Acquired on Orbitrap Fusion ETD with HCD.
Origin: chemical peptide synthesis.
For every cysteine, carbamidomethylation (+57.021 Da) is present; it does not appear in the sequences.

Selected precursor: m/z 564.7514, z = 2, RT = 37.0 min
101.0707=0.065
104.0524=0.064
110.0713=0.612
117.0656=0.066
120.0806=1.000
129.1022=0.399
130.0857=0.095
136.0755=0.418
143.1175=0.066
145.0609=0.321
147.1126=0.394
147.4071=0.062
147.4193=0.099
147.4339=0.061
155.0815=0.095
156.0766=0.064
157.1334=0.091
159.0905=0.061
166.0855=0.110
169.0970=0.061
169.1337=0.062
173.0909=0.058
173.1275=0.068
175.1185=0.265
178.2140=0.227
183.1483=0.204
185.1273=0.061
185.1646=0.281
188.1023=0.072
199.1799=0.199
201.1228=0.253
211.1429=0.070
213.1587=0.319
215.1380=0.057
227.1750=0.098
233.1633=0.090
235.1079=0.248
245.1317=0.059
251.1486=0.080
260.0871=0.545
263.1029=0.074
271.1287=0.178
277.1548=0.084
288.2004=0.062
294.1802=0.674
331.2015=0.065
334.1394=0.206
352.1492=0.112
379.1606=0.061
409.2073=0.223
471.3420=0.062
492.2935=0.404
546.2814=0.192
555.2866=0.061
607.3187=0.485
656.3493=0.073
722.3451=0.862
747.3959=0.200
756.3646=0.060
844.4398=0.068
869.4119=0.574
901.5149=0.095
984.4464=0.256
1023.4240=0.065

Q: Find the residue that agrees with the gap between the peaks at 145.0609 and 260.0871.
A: The spacing of 115.0262 matches aspartate (D), whose residue mass is 115.0269.

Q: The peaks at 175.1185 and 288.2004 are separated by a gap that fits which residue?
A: The spacing of 113.0819 matches leucine or isoleucine (L/I), whose residue mass is 113.0841.

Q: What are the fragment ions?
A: 117.0656 [a(2)], 120.0806 [imm. F], 145.0609 [b(2)], 175.1185 [y(1)], 260.0871 [b(3)], 288.2004 [y(2)], 492.2935 [y(4)], 607.3187 [y(5)], 722.3451 [y(6)], 869.4119 [y(7)], 984.4464 [y(8)]

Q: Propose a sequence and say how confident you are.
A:
1. SGDFDDGFLR | secure

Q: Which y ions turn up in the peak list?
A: y1, y2, y4, y5, y6, y7 and y8.

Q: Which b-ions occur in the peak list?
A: b2 and b3.

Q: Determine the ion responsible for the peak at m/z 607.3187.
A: Peak m/z 607.3187 -> y(5): the last 5 residues (DGFLR), charge 1+.